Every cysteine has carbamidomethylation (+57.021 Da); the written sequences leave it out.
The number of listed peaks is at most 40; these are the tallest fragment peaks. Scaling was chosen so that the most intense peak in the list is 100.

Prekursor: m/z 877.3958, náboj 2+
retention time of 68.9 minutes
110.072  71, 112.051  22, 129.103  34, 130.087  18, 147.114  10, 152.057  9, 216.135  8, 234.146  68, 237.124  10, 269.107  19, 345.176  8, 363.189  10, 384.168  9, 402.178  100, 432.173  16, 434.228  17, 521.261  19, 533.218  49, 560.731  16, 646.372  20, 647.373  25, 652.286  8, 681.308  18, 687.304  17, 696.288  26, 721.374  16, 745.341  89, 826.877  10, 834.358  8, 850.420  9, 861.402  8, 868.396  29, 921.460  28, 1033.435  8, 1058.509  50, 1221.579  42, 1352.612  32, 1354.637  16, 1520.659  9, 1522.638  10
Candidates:
1. TYHMYHAESISAESK (99%)
Error: -0.4 ppm
Bond coverage: 14 of 14
Neutral mass: 1752.777 Da
Order taken from the database: none
Annotation: H immonium 110.072, y(1)-H2O 129.103, y(1)-NH3 130.087, y(1) 147.114, y(2)-H2O 216.135, y(2) 234.146, a(2) 237.124, internal HM 269.107, y(3)-H2O 345.176, y(3) 363.189, b(3)-H2O 384.168, b(3) 402.178, internal YHM 432.173, y(4) 434.228, y(5) 521.261, b(4) 533.218, b(9)^2+ 560.731, b(12)-H2O^2+ 687.304, b(5) 696.288, y(7) 721.374, y(13)^2+ 745.341, y(14)^2+ 826.877, y(8) 850.420, precursor-H2O^2+ 868.396, y(9) 921.460, b(8) 1033.435, y(10) 1058.509, y(11) 1221.579, y(12) 1352.612, b(13) 1520.659

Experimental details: The sample analysed here came from Homo sapiens. Fragmentation mode: HCD.